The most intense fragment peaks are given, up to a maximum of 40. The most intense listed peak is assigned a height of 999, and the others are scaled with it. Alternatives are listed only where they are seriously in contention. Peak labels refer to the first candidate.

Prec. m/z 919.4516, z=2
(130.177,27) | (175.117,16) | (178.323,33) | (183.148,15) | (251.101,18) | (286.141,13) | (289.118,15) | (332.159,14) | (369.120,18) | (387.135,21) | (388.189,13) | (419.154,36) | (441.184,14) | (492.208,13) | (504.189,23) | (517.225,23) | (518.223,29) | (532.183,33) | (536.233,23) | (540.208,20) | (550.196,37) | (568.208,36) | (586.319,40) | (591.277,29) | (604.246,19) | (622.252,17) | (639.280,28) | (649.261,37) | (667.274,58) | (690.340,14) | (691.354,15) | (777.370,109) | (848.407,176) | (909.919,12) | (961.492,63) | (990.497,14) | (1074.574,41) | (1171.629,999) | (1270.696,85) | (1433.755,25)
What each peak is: y11 at 1171.629, y8 at 848.407, y7 at 777.370, y12 at 1270.696, y9 at 961.492, b6 at 667.274, y10 at 1074.574, y11^2 at 586.319, b6-H2O at 649.261, b5-H2O at 550.196, b5 at 568.208, a6 at 639.280, y13 at 1433.755, b4-H2O at 387.135, a5 at 540.208, SY internal at 251.101, y1 at 175.117, b9 at 990.497, PST internal at 286.141
Hits:
* EGMSYVPLIAPSTSTER [98%]
Mods: none
Error: -2.2 ppm
Explained intensity: 81%
Bonds covered: 8 of 16
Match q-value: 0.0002
Precursor neutral mass: 1836.889 Da
Order not fixed by the main ion series: E1-S4, P11-E16

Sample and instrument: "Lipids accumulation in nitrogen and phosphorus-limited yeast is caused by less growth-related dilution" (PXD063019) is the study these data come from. Organisms in this study: Yarrowia lipolytica and Rhodotorula toruloides. Digestion enzyme: trypsin. Precursors were fragmented using HCD.